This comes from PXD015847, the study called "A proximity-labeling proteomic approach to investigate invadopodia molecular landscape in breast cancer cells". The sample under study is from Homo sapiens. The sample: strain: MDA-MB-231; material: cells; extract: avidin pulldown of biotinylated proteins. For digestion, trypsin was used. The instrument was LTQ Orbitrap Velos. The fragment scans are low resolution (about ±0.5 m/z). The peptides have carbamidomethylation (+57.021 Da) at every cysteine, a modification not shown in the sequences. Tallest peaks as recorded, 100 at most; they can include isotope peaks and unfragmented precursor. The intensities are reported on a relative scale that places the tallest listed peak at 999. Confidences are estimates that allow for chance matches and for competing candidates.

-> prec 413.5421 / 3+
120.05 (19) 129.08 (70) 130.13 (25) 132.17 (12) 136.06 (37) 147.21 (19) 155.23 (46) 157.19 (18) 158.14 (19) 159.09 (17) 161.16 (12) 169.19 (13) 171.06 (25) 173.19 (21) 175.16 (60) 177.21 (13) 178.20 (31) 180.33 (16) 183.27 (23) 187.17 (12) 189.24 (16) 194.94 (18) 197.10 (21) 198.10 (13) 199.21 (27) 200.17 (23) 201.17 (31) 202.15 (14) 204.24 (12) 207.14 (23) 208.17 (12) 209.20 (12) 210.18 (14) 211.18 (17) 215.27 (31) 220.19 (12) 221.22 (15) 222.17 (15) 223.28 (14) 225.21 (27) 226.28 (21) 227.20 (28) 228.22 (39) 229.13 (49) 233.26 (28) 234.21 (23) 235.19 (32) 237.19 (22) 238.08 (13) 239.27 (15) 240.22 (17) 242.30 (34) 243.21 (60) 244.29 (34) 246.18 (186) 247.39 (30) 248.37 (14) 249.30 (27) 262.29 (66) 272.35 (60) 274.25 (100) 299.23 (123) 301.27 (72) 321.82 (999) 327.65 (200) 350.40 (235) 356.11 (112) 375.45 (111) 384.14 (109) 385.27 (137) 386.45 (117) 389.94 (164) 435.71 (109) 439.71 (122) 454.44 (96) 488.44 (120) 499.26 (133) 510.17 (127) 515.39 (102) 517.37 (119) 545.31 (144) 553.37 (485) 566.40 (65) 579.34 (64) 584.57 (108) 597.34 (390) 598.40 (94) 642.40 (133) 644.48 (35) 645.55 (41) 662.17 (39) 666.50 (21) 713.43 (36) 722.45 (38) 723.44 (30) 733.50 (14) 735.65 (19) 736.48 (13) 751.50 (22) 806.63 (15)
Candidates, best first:
* HN[+0.9840]GSLSPGLEAR (confidence 85%)
PTMs: deamidation on N2 | Calculated monoisotopic mass: 1237.6051 Da | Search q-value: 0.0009 | Organism: Homo sapiens
Marked peaks:
m/z 175.16: y1
m/z 225.21: a2
m/z 228.22: y2-H2O
m/z 229.13: y2-NH3
m/z 246.18: y2
m/z 299.23: b6^2
m/z 321.82: y6^2
m/z 488.44: y4 or b10-H2O^2
m/z 510.17: b5
m/z 545.31: y5
m/z 579.34: b6-H2O
m/z 597.34: b6
m/z 598.40: b6+i
m/z 642.40: y6
m/z 751.50: b8